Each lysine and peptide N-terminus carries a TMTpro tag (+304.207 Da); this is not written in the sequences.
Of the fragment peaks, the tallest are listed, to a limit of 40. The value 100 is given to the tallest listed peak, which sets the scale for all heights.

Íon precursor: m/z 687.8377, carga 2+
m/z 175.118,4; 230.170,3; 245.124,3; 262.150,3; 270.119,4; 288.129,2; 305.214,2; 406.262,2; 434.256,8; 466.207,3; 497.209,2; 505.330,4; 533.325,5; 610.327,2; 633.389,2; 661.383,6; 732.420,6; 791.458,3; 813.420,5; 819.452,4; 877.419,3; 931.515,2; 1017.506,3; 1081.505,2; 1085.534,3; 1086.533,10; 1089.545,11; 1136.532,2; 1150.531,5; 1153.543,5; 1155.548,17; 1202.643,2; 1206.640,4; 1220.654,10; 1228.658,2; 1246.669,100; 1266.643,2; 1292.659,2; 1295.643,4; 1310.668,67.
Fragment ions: 434.256: b1+ | 732.420: b4+ | 661.383: b3+ | 533.325: b2+ | 175.118: y1+ | 505.330: a2+ | 819.452: b5+ | 262.150: y2+ | 877.419: y8-CH4SO+ | 245.124: y2-NH3+ | 791.458: a5+ | 633.389: a3+ | 406.262: a1+ | 305.214: whole tag
Candidate peptides:
  EVQASM[Oxidation]M[Oxidation]SR (90%)
Calculated mass: 1373.6604 Da | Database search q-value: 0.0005 | Measured neutral mass: 1373.661 Da

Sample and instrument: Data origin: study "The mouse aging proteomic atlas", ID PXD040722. organism=Mus musculus. Sample conditions: strain: C57BL/6J; genotype: wild type; mixed in run: ages 6, 15, 24 and 30 months. Digestion of the proteins employed trypsin. Acquisition instrument: Orbitrap Fusion Lumos.